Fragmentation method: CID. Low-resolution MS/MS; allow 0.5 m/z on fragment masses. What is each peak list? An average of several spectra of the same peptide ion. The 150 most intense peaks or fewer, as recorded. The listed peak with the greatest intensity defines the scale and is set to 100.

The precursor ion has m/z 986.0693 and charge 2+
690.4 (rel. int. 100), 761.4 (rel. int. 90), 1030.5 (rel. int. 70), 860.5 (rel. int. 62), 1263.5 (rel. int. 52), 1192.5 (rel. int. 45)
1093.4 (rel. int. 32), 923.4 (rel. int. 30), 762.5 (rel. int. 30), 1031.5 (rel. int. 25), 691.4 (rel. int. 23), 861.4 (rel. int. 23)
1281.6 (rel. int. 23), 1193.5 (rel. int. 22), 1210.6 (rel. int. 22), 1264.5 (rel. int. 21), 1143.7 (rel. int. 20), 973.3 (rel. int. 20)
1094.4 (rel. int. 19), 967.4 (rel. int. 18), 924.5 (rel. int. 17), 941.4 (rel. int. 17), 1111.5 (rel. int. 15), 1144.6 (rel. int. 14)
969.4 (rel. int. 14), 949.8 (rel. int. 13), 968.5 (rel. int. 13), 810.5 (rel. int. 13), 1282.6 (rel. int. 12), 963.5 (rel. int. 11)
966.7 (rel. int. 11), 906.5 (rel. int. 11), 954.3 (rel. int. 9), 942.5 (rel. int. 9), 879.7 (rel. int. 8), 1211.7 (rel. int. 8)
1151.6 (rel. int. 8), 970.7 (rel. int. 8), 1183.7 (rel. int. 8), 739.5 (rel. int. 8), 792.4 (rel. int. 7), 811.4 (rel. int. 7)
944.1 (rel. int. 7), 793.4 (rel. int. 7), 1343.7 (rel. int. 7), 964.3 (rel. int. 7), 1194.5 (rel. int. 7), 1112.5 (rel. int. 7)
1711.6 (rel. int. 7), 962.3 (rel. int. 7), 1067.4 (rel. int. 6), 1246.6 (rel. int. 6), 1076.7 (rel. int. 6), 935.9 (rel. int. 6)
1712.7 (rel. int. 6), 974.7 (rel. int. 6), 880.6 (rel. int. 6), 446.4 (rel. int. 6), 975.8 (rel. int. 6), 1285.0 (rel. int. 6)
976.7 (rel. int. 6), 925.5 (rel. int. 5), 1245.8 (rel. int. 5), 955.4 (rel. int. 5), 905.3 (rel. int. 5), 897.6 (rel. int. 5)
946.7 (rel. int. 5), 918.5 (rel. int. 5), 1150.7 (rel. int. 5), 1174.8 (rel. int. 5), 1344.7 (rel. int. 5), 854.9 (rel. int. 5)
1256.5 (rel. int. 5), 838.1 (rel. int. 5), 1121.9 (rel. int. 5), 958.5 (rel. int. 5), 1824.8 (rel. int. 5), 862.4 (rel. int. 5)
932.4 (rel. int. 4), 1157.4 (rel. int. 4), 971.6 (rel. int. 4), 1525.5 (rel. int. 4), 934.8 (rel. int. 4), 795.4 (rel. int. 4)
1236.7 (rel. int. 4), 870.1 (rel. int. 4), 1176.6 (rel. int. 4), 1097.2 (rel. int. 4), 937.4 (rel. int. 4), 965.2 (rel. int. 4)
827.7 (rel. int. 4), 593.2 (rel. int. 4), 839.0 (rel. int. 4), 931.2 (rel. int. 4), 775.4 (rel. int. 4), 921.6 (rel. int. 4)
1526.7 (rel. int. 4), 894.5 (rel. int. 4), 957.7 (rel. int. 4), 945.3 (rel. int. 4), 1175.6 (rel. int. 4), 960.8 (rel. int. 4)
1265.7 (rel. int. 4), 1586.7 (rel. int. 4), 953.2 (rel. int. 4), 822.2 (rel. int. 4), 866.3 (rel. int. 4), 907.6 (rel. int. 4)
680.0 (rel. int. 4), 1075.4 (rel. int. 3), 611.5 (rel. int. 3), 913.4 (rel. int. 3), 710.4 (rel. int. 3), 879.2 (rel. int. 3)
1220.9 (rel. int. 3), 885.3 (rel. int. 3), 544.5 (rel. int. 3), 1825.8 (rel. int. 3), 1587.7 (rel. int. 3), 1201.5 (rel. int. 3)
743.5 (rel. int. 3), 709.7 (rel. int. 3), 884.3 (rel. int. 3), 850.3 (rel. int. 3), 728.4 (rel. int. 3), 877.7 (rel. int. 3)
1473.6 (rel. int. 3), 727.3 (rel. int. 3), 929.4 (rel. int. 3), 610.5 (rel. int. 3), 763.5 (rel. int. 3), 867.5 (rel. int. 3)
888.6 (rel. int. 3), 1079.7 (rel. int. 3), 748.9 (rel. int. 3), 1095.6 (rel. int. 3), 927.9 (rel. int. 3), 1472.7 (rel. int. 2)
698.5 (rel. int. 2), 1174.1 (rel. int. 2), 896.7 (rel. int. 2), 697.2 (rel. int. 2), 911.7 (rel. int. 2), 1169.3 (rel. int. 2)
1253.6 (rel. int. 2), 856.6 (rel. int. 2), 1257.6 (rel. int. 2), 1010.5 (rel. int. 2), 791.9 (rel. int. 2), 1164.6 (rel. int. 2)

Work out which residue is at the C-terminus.
K, lysine.

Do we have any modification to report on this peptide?
No.

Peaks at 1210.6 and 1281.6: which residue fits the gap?
The separation is 71.0, consistent with alanine (A) at residue mass 71.0.

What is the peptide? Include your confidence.
TIGLNESLLGIVAPFWLK (almost certain, 99%)

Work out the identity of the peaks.
593.2 = y4; 690.4 = y5; 761.4 = y6; 860.5 = y7; 973.3 = y8; 1030.5 = y9; 1143.7 = y10; 1343.7 = y12; 1472.7 = y13; 1586.7 = y14; 941.4 = b9; 1111.5 = b11; 1210.6 = b12; 1281.6 = b13; 1824.8 = b17; 697.2 = b7-H2O; 810.5 = b8-H2O; 923.4 = b9-H2O; 1093.4 = b11-H2O; 1192.5 = b12-H2O; 1263.5 = b13-H2O; 691.4 = y5+i; 762.5 = y6+i; 861.4 = y7+i; 942.5 = b9+i; 1031.5 = y9+i; 1094.4 = b11-H2O+i; 1112.5 = b11+i; 1144.6 = y10+i; 1193.5 = b12-H2O+i; 1211.7 = b12+i; 1264.5 = b13-H2O+i; 1282.6 = b13+i; 1344.7 = y12+i; 1473.6 = y13+i; 1587.7 = y14+i; 1825.8 = b17+i